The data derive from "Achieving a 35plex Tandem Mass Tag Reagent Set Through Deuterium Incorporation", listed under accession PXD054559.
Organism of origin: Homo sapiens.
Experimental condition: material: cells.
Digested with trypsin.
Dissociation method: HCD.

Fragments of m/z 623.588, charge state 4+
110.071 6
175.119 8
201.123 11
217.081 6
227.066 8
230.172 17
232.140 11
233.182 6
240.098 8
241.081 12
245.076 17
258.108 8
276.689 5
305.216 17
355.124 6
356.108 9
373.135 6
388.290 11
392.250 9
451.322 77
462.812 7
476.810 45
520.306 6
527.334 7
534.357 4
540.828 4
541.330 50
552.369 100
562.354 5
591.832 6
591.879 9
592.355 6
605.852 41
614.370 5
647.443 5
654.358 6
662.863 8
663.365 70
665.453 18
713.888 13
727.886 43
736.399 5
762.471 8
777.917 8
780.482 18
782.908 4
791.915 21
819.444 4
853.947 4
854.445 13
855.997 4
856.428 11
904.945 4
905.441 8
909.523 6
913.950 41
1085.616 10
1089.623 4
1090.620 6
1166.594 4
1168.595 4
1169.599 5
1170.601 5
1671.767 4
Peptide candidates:
  [+304.2071]-SQK[+304.2071]EEDEQEDLTK[+304.2071], probability 99%
Stretches of unproven order: none
Annotated peaks:
552.37,y2
451.32,y1
663.37,b6^2
541.33,b4^2
476.81,b3^2
727.89,b7^2
605.85,b5^2
913.95,b10^2
791.92,b8^2
665.45,y3
780.48,y4
305.22,tag ion
245.08,internal-ED
392.25,b1
227.07,internal-ED-H2O
905.44,b10-NH3^2
762.47,y4-H2O
258.11,internal-EQ
240.10,internal-EQ-H2O
355.12,internal-DEQ-H2O
217.08,internal-ED-CO
373.14,internal-DEQ
520.31,b2
909.52,y5
654.36,b6-H2O^2
562.35,internal-K[+304.2071]E
276.69,y2^2
647.44,y3-H2O
534.36,y2-H2O
782.91,b8-H2O^2
904.95,b10-H2O^2